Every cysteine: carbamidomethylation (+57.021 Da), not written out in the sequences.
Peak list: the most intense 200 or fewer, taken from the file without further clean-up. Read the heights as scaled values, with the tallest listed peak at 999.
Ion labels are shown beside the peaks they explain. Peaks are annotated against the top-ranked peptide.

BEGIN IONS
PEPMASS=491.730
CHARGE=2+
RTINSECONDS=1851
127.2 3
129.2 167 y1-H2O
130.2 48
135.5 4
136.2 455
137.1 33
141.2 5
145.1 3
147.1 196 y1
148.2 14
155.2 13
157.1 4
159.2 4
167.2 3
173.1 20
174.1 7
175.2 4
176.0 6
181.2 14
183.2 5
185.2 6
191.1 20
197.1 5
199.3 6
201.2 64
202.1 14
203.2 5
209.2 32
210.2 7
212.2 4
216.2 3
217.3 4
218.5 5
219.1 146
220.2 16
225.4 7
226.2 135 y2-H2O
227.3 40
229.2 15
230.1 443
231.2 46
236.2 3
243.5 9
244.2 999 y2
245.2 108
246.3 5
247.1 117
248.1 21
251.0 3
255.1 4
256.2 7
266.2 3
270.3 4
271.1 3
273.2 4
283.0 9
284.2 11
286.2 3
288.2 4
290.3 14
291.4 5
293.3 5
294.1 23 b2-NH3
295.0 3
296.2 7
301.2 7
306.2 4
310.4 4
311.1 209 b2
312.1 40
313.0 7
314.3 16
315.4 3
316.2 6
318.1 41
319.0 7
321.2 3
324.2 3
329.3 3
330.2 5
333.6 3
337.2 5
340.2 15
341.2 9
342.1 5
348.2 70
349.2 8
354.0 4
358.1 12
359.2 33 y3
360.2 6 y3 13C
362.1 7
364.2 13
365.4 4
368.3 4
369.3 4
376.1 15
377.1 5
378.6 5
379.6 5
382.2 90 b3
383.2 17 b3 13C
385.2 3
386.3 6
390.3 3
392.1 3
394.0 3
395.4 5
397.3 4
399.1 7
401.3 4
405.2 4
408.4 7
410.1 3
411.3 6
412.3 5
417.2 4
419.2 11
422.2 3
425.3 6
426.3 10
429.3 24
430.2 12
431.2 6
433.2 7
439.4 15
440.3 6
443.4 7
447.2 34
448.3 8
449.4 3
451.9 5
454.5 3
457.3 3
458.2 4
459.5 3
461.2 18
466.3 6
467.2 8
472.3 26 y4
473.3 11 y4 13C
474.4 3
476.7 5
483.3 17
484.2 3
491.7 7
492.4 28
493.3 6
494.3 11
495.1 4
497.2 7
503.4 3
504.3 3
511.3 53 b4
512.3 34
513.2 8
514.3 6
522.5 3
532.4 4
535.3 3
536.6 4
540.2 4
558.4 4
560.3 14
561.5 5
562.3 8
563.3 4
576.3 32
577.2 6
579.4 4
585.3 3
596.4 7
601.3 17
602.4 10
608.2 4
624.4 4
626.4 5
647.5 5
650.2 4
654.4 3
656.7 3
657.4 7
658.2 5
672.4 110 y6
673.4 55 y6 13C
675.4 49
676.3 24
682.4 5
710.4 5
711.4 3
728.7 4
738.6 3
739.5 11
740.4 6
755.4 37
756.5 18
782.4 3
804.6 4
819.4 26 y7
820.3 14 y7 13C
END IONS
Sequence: YM[Oxidation]AEIDPK [99%]
Chemical formula: C43H67N9O15S | Monoisotopic mass: 981.4477 Da | Bonds covered: 7 of 7 | Observed mass: 981.445 Da

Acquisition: Digestion was done with trypsin. Instrument: Orbitrap Fusion; fragmentation: HCD. Fragments were measured at unit resolution, so match them within 0.5 m/z.